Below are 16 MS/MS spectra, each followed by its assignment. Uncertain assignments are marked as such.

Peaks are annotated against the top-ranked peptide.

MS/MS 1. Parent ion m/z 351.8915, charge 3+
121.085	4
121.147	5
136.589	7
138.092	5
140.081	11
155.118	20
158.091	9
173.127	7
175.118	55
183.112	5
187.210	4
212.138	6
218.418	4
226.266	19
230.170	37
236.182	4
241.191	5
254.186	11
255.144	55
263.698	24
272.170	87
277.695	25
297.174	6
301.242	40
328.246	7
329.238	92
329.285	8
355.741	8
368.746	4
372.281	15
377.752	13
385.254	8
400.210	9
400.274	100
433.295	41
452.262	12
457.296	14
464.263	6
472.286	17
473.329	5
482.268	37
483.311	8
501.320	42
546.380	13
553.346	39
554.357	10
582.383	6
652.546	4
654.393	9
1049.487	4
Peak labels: 175.118 y1, 272.170 y2, 136.589 y2^2, 385.254 y3, 553.346 y5, 654.393 y6, 329.238 b1, 400.274 b2, 501.320 b3, 158.091 y1-17, 255.144 y2-17, 483.311 b3-18, 582.383 b4-18, 301.242 a1, 372.281 a2, 473.329 a3, 155.118 int S[Dehydrated]L-28, 183.112 int S[Dehydrated]L, 230.170 tag ion
Best hit: [TMT6plex]-VATVS[Dehydrated]LPR [25%]
Neutral mass: 1052.653 Da

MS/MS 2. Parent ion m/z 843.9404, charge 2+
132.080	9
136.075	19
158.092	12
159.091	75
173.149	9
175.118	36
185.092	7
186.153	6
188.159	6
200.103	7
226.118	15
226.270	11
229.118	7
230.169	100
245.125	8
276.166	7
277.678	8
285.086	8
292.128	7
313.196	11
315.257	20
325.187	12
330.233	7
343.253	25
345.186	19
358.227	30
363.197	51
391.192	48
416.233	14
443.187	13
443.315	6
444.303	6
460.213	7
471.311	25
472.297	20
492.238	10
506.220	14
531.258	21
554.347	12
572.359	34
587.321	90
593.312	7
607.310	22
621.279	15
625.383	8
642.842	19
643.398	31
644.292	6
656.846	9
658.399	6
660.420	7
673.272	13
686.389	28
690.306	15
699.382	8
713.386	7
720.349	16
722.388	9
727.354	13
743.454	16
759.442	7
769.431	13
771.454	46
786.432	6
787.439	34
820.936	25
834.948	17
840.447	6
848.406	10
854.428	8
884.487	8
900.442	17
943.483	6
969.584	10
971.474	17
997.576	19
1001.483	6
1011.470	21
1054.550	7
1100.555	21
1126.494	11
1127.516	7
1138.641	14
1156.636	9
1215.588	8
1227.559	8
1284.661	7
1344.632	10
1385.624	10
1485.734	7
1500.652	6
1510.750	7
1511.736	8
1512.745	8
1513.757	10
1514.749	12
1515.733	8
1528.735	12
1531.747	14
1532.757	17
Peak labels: 175.118 y1, 276.166 y2, 391.192 y3, 506.220 y4, 690.306 y6, 900.442 y8, 1001.483 y9, 1100.555 y10, 1215.588 y11, 1344.632 y12, 343.253 b1, 472.297 b2, 587.321 b3, 686.389 b4, 787.439 b5, 884.487 b6, 997.576 b7, 1512.745 b12, 158.092 y1-17, 673.272 y6-17, 492.238 y9-18^2, 769.431 b5-18, 315.257 a1, 444.303 a2, 658.399 a4, 759.442 a5, 969.584 a7, 230.169 tag ion, 1513.757 b12 iso1, 1514.749 b12 iso2
Best hit: [TMT6plex]-IEDVTPIPSDS[Formyl]TR [45%]; or [TMT6plex]-IEDVTPIPS[Formyl]DSTR [40%]
Same sequence; the site is what is uncertain.
Neutral mass: 1685.866 Da

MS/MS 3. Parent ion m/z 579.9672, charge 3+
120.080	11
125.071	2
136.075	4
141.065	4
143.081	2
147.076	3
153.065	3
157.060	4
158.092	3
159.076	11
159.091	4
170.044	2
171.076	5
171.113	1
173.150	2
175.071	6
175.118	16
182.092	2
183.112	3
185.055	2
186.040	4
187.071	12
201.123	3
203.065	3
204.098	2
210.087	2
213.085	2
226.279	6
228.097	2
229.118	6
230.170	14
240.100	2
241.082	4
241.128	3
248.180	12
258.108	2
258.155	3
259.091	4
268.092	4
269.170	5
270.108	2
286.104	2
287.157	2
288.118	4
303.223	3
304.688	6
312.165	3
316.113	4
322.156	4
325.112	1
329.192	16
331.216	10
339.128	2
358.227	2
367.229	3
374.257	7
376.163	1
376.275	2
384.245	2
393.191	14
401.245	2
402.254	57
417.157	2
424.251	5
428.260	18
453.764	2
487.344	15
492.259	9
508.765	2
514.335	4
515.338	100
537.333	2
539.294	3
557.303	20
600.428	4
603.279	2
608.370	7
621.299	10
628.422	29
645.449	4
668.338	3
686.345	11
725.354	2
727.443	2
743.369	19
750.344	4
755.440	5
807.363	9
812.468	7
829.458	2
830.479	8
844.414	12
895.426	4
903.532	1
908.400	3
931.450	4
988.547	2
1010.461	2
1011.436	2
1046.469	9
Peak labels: 175.118 y1, 322.156 y2, 393.191 y3, 492.259 y4, 621.299 y5, 750.344 y6, 807.363 y7, 331.216 b1, 402.254 b2, 515.338 b3, 628.422 b4, 830.479 b6, 988.547 b8, 158.092 y1-17, 258.155 y2-64, 153.065 y2-17^2, 329.192 y3-64, 376.163 y3-17, 428.260 y4-64, 557.303 y5-64, 686.345 y6-64, 743.369 y7-64, 844.414 y8-64, 931.450 y9-64, 1046.469 y10-64, 603.279 y11-18^2, 384.245 b2-18, 812.468 b6-18, 303.223 a1, 374.257 a2, 487.344 a3, 600.428 a4, 141.065 int TG-18, 159.076 int TG, 171.113 int VA, 175.071 int N[Deamidated]S-28, 185.055 int N[Deamidated]S-18, 187.071 int GE, 201.123 int IN[Deamidated]-28, 203.065 int N[Deamidated]S, 229.118 int IN[Deamidated], 241.082 int EE-18, 259.091 int EE, 270.108 int TGE-18, 288.118 int TGE, 316.113 int GEE, 417.157 int TGEE, 230.170 tag ion
Best hit: [TMT6plex]-TALIN[Deamidated]STGEEVAM[Oxidation]R [95%]
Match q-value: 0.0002
Neutral mass: 1736.880 Da
Order not fixed by the main ion series: N5-S6

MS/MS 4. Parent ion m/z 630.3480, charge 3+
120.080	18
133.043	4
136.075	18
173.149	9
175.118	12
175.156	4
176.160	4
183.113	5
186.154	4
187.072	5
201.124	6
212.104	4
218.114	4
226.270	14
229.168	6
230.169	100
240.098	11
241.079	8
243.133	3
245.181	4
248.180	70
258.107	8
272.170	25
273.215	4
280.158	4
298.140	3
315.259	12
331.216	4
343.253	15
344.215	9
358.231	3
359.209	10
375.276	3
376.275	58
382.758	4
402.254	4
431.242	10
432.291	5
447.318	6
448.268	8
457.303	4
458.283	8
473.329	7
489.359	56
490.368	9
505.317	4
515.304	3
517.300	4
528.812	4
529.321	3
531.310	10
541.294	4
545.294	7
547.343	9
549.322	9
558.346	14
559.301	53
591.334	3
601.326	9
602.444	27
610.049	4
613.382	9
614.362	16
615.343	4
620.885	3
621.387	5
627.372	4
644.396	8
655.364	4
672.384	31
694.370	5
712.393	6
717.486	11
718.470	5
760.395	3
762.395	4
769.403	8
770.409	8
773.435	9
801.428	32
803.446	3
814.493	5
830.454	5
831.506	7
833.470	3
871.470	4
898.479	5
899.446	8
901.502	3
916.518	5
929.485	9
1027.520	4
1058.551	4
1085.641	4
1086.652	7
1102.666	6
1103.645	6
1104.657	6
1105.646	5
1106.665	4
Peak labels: 376.275 y1, 489.359 y2, 245.181 y2^2, 602.444 y3, 831.506 y5, 344.215 b1, 431.242 b2, 559.301 b3, 672.384 b4, 801.428 b5, 929.485 b6, 814.493 y5-17, 541.294 b3-18, 655.364 b4-17, 531.310 a3, 644.396 a4, 773.435 a5, 230.169 tag ion
Best hit: [TMT6plex]-NSQLEQENN[Deamidated]LLK[TMT6plex] [60%]; or [TMT6plex]-NSQLEQEN[Deamidated]NLLK[TMT6plex] [35%]
Same sequence; the site is what is uncertain.
Neutral mass: 1888.022 Da

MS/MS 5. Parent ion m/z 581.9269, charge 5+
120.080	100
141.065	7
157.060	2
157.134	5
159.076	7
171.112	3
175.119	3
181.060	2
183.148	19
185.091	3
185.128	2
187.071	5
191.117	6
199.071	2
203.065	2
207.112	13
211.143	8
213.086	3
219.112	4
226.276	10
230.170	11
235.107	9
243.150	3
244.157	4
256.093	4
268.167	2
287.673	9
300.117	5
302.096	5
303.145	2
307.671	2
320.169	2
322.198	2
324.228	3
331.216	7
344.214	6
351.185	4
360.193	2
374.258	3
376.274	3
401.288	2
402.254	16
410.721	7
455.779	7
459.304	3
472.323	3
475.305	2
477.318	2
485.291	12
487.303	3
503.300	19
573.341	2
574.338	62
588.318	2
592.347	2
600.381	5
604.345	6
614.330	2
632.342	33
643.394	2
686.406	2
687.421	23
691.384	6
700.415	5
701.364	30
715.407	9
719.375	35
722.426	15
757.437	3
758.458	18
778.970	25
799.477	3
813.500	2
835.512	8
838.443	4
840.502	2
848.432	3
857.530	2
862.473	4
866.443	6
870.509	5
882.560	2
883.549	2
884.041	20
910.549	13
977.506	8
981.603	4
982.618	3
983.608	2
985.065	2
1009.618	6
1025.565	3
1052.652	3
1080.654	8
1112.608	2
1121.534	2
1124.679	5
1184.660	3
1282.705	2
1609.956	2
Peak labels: -
Best hit: none found
Neutral mass: 2904.598 Da

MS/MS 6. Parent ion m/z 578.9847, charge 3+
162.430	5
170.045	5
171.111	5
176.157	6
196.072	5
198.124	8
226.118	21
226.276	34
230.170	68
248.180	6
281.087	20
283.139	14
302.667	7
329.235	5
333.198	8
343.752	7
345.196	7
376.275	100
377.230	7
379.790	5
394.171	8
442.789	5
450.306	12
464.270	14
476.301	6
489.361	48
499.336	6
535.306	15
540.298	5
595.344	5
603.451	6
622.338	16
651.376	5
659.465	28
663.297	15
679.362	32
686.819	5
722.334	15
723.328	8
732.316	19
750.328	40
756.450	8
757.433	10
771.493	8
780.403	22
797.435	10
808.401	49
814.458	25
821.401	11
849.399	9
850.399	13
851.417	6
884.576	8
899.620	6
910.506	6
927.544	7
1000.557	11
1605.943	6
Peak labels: 376.275 y1, 489.361 y2, 757.433 y5, 814.458 y6, 927.544 y7, 464.270 b2, 535.306 b3, 622.338 b4, 679.362 b5, 808.401 b6, 797.435 y6-17, 780.403 a6, 230.170 tag ion
Best hit: [TMT6plex]-FSASGELGN[Ammonia-loss]GNIK[TMT6plex] [35%]; or [TMT6plex]-FSASGELGNGN[Ammonia-loss]IK[TMT6plex] [35%]
Same sequence; the site is what is uncertain.
Neutral mass: 1733.932 Da

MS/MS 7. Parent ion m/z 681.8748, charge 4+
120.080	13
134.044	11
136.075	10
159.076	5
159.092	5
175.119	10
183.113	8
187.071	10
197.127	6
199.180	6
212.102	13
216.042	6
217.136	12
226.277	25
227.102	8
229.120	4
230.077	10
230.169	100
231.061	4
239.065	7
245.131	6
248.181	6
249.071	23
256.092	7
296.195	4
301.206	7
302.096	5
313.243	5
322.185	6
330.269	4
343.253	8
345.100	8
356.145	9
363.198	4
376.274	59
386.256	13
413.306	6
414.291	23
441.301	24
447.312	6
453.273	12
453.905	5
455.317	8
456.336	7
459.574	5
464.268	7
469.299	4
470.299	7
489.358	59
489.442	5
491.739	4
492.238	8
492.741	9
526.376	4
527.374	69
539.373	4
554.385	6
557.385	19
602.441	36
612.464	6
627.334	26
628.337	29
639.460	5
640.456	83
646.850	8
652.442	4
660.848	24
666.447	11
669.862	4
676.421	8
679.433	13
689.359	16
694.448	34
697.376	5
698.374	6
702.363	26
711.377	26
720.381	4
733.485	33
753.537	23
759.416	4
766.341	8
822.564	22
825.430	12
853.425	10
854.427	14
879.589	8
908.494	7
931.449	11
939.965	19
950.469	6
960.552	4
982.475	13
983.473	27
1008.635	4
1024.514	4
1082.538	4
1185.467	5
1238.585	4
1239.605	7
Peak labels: 376.274 y1, 489.358 y2, 602.441 y3, 733.485 y4, 343.253 b1, 456.336 b2, 557.385 b3, 694.448 b4, 453.273 b6^2, 660.848 b10^2, 711.377 b11^2, 825.430 b13^2, 939.965 b15^2, 539.373 b3-18, 676.421 b4-18, 702.363 b11-18^2, 931.449 b15-17^2, 666.447 a4, 120.080 immonium F, 230.169 tag ion
Best hit: [TMT6plex]-IITHPNFN[Ammonia-loss]GNTLDNDIMLIK[TMT6plex] [35%]; or [TMT6plex]-IITHPNFNGN[Ammonia-loss]TLDNDIMLIK[TMT6plex] [35%]
Same sequence; the site is what is uncertain.
Neutral mass: 2723.470 Da

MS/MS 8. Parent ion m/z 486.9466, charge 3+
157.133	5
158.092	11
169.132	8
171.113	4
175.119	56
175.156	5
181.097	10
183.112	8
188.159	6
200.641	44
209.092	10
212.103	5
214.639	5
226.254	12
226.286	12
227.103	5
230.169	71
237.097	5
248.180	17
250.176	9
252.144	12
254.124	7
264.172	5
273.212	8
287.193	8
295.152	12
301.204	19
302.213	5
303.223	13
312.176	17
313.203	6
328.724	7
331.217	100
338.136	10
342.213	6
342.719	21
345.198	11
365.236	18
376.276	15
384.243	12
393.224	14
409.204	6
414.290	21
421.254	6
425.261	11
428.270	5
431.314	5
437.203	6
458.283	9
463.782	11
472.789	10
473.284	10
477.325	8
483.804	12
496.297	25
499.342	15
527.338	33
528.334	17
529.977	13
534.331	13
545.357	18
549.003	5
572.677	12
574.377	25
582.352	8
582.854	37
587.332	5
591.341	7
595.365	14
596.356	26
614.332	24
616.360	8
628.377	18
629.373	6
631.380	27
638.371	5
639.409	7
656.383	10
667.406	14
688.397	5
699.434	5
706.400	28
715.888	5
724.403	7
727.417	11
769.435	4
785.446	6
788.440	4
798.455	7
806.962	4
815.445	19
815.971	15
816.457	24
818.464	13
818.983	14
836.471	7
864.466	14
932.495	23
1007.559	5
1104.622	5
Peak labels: 175.119 y1, 312.176 y2, 425.261 y3, 496.297 y4, 595.365 y5, 706.400 y6, 932.495 y8, 331.217 b1, 428.270 b2, 527.338 b3, 656.383 b4, 864.466 b6, 158.092 y1-17, 295.152 y2-17, 785.446 y7-18, 393.224 y7-18^2, 638.371 b4-18, 303.223 a1, 499.342 a3, 836.471 a6, 338.136 int EPE[Dehydrated], 421.254 int VAIH, 437.203 int VEPE[Dehydrated], 230.169 tag ion
Best hit: [TMT6plex]-TPVEPE[Dehydrated]VAIHR [75%]; or [TMT6plex]-TPVE[Dehydrated]PEVAIHR [10%]
Same sequence; the site is what is uncertain.
Neutral mass: 1457.818 Da

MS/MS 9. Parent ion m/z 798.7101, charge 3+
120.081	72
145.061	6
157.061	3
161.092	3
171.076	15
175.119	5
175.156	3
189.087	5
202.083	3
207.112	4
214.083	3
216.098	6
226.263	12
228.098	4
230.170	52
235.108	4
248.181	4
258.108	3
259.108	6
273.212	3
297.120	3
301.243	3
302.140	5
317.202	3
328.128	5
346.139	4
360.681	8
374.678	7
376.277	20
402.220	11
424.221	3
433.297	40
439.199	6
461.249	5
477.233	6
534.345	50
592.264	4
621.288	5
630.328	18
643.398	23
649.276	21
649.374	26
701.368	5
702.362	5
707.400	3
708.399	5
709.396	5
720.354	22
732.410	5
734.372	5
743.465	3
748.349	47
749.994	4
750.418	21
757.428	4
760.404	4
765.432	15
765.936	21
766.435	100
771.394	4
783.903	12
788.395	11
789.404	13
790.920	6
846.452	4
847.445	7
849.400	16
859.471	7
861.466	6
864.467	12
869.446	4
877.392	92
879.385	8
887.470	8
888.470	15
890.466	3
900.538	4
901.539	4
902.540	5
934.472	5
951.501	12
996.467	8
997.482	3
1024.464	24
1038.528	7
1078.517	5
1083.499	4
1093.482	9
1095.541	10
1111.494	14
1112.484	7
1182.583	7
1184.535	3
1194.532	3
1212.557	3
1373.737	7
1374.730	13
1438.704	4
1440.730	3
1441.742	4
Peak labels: 376.277 y1, 433.297 y2, 534.345 y3, 649.374 y4, 750.418 y5, 864.467 y6, 951.501 y7, 1038.528 y8, 1095.541 y9, 1182.583 y10, 317.202 b1, 477.233 b2, 592.264 b3, 649.276 b4, 748.349 b5, 877.392 b6, 1024.464 b7, 1111.494 b8, 732.410 y5-18, 846.452 y6-18, 847.445 y6-17, 424.221 y6-17^2, 934.472 y7-17, 1078.517 y9-17, 1093.482 b8-18, 1194.532 b9-18, 621.288 a4, 720.354 a5, 849.400 a6, 996.467 a7, 1083.499 a8, 145.061 int SG, 161.092 int ST-28, 171.076 int ST-18, 189.087 int ST, 202.083 int SN, 207.112 int FS-28, 216.098 int NT, 235.108 int FS, 120.081 immonium F, 230.170 tag ion
Best hit: [TMT6plex]-SC[Carbamidomethyl]S[Formyl]GVEFSTSGSSNTDTGK[TMT6plex] [90%]
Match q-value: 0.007
Neutral mass: 2393.108 Da
Order not fixed by the main ion series: none

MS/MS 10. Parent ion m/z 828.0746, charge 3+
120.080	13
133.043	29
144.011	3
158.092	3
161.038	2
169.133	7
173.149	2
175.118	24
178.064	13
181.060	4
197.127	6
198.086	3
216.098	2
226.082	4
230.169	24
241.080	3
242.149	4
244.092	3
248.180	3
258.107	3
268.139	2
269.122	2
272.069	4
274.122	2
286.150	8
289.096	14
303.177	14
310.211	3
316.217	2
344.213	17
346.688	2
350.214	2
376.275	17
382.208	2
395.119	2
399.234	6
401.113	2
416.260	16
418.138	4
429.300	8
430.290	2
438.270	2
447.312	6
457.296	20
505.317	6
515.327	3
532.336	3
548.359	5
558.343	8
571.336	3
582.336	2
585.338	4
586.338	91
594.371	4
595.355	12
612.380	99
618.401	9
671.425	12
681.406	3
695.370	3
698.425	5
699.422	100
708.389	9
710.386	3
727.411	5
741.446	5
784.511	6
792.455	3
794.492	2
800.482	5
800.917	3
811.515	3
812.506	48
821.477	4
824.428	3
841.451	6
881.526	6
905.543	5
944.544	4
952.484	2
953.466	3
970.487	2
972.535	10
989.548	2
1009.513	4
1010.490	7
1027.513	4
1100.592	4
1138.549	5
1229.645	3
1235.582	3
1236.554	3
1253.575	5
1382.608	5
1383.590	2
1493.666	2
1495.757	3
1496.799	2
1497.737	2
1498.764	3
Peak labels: -
Best hit: unidentified
Neutral mass: 2481.202 Da

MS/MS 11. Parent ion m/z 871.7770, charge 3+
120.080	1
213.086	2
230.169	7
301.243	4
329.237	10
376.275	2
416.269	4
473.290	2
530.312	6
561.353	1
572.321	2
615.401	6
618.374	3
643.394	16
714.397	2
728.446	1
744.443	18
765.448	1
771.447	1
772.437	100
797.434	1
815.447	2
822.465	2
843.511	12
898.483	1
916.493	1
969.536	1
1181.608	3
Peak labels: 376.275 y1, 561.353 y3, 618.374 y4, 765.448 y5, 822.465 y6, 969.536 y7, 1181.608 y9, 572.321 b4, 714.397 b6, 815.447 b7, 916.493 b8, 797.434 b7-18, 898.483 b8-18, 120.080 immonium F, 230.169 tag ion
Best hit: [TMT6plex]-IGGDAATTVNN[Deamidated]STPDFGFGGQK[TMT6plex] [45%]; or [TMT6plex]-IGGDAATTVN[Deamidated]NSTPDFGFGGQK[TMT6plex] [40%]
Same sequence; the site is what is uncertain.
Neutral mass: 2612.309 Da

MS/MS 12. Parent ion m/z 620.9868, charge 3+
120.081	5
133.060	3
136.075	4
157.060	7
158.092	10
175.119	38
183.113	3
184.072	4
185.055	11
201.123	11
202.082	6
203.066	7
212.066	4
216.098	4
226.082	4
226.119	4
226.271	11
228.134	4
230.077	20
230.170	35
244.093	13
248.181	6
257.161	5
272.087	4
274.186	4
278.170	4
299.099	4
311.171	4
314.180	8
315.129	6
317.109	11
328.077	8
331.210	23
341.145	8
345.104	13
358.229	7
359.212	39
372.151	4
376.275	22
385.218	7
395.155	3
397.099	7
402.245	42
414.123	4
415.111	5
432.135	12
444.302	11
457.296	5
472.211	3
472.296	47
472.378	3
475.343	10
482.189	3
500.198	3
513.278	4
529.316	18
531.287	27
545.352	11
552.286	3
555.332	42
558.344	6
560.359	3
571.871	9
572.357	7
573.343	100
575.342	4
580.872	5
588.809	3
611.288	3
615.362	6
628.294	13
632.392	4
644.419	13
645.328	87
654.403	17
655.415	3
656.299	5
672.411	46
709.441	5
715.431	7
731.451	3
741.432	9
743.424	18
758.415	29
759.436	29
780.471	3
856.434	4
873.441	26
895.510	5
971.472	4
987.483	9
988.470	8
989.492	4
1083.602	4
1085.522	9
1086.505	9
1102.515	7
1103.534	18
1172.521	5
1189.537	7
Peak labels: 175.119 y1, 274.186 y2, 331.210 y3, 402.245 y4, 531.287 y5, 645.328 y6, 758.415 y7, 873.441 y8, 988.470 y9, 1102.515 y10, 1189.537 y11, 359.212 b1, 472.296 b2, 573.343 b3, 672.411 b4, 759.436 b5, 1103.534 b8, 158.092 y1-17, 257.161 y2-17, 314.180 y3-17, 385.218 y4-17, 513.278 y5-18, 1172.521 y11-17, 555.332 b3-18, 654.403 b4-18, 741.432 b5-18, 1085.522 b8-18, 1086.505 b8-17, 444.302 a2, 545.352 a3, 644.419 a4, 731.451 a5, 183.113 int TV-18, 184.072 int SN-18, 201.123 int TV, 202.082 int SN, 216.098 int NE-28, 226.082 int NE-18, 228.134 int IN, 230.077 int NN[Deamidated], 244.093 int NE, 299.099 int SNN[Deamidated]-18, 315.129 int NEA, 317.109 int SNN[Deamidated], 345.104 int NN[Deamidated]D, 372.151 int NEAG, 432.135 int SNN[Deamidated]D, 230.170 tag ion
Best hit: [TMT6plex]-ELTVSNN[Deamidated]DINEAGVR [80%]; or [TMT6plex]-ELTVSN[Deamidated]NDINEAGVR [15%]
Same sequence; the site is what is uncertain.
Neutral mass: 1859.939 Da

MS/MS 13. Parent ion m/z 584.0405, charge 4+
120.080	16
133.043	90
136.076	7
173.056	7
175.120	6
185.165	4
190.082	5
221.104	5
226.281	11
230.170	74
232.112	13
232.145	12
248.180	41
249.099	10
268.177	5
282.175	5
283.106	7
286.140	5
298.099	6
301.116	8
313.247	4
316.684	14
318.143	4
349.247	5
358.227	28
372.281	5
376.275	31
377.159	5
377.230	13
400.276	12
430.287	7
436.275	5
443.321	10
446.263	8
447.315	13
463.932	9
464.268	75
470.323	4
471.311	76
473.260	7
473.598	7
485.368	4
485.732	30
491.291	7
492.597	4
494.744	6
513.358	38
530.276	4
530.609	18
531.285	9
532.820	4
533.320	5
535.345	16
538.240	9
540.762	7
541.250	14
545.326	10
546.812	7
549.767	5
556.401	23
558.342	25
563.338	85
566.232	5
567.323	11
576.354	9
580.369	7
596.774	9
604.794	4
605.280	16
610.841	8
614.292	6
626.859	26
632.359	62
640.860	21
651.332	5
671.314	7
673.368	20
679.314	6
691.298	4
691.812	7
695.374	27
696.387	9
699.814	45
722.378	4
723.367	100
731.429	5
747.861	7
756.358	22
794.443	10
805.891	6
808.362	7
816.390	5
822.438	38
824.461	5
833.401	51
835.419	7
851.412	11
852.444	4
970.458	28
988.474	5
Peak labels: -
Best hit: unknown
Neutral mass: 2332.133 Da

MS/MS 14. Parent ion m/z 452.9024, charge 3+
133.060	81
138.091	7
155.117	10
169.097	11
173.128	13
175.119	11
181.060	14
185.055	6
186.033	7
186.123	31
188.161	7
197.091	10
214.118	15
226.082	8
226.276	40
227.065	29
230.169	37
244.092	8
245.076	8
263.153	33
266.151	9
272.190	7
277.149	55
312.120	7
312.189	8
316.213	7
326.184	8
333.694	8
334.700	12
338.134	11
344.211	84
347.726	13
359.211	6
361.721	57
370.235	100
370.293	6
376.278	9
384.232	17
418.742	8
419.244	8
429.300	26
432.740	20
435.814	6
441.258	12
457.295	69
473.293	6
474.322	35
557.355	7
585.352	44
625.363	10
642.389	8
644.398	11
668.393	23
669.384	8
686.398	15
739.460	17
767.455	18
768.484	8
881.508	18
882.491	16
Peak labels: 133.060 y1, 344.211 b1, 457.295 b2, 585.352 b3, 668.393 b4, 767.455 b5, 881.508 b6, 244.092 y2-18, 245.076 y2-17, 316.213 a1, 429.300 a2, 557.355 a3, 739.460 a5, 230.169 tag ion
Best hit: [TMT6plex]-NLQT[Dehydrated]VNVDEN [70%]; or [TMT6plex]-NLQTVNVDE[Dehydrated]N [10%]
Same sequence; the site is what is uncertain.
Neutral mass: 1355.685 Da

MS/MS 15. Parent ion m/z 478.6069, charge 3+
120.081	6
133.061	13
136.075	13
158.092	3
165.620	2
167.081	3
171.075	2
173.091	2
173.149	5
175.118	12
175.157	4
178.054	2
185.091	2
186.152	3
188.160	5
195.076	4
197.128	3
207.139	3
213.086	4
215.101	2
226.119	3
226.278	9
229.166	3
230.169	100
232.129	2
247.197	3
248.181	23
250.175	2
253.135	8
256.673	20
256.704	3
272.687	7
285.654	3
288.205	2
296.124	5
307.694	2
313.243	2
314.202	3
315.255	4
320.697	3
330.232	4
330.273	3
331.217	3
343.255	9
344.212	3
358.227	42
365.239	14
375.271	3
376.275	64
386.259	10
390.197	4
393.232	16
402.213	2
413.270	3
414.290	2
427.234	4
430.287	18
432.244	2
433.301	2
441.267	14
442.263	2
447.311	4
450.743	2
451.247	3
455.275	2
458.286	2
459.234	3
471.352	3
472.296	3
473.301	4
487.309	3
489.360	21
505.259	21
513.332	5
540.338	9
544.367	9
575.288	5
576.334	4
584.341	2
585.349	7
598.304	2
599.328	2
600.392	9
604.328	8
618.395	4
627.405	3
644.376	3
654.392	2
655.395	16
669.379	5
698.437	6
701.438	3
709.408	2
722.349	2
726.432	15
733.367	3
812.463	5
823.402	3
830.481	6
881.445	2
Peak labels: 376.275 y1, 489.360 y2, 618.395 y3, 701.438 y4, 830.481 y5, 358.227 b1, 505.259 b2, 604.328 b3, 733.367 b4, 600.392 y3-18, 812.463 y5-18, 441.267 b2-64, 669.379 b4-64, 330.232 a1, 576.334 a3, 230.169 tag ion
Best hit: [TMT6plex]-QM[Oxidation]VET[Dehydrated]ELK[TMT6plex] [80%]
Neutral mass: 1432.799 Da

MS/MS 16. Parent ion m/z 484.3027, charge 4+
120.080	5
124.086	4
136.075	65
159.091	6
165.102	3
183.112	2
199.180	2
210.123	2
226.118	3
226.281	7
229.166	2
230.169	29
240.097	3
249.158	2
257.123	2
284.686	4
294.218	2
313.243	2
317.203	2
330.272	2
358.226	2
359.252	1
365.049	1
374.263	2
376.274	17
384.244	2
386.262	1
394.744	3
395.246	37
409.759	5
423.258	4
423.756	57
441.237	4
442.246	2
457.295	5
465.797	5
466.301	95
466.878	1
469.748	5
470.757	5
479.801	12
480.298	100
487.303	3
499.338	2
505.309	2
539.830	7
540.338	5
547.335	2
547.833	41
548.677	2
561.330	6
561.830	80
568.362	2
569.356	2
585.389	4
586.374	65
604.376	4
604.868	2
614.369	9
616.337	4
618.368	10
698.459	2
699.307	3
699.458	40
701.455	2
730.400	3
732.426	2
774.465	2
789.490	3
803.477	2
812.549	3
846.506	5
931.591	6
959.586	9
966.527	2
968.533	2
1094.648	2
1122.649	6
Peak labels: 376.274 y1, 586.374 y3, 699.458 y4, 812.549 y5, 294.218 b1^2, 789.490 b3, 395.246 b3^2, 846.506 b4, 423.756 b4^2, 959.586 b5, 480.298 b5^2, 1122.649 b6, 561.830 b6^2, 618.368 b7^2, 359.252 y1-17, 568.362 y3-18, 931.591 a5, 479.801 precursor-18^4, 136.075 immonium Y, 230.169 tag ion
Best hit: [TMT6plex]-K[TMT6plex]SDGIYIIN[Ammonia-loss]LK[TMT6plex] [75%]
Neutral mass: 1933.182 Da

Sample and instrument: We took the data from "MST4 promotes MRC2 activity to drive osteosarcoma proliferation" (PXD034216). The biological material was derived from Homo sapiens. The sample: strain: SaOS-2; material: osteosarcoma cells; tmt mix: MST4 overexpression and empty vector control, three replicates each. The sample was digested using trypsin. Fragmentation: HCD; instrument: Orbitrap Fusion.